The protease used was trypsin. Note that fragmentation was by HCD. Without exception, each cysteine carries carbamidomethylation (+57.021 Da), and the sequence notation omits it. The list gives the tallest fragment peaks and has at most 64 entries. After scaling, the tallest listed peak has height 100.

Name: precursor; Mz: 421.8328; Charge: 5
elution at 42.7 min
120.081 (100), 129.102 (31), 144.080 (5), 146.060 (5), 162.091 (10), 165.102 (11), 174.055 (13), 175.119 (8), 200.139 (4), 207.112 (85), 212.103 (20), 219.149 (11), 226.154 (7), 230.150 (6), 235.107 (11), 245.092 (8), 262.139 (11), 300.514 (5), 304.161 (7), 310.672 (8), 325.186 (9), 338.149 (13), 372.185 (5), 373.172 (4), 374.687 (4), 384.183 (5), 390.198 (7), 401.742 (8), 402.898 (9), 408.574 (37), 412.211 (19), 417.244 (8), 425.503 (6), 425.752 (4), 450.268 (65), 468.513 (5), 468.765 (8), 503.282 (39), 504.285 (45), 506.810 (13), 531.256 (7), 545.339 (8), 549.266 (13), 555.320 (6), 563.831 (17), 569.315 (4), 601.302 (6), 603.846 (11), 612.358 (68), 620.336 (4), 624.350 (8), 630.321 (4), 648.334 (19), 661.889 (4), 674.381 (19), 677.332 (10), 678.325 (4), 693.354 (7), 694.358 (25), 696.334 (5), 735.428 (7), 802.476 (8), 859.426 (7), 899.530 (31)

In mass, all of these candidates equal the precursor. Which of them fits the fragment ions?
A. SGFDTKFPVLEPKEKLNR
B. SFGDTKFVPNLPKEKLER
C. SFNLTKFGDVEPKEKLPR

B.

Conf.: 0.99
Fragment assignments: y1 = 175.119, y2 = 304.161, y3 = 417.244, y4 = 545.339, y5 = 674.381, y6 = 802.476, y6^2 = 401.742, y7 = 899.530, y7^2 = 450.268, y7^3 = 300.514, y8^2 = 506.810, y9^2 = 563.831, y10^2 = 612.358, y10^3 = 408.574, y11^2 = 661.889, y12^2 = 735.428, y16^3 = 624.350, b2 = 235.107, y9-17^2 = 555.320, y10-17^2 = 603.846, a2 = 207.112, int. PN = 212.103, int. PK = 226.154, int. TK = 230.150, int. PNL = 325.186, immonium F = 120.081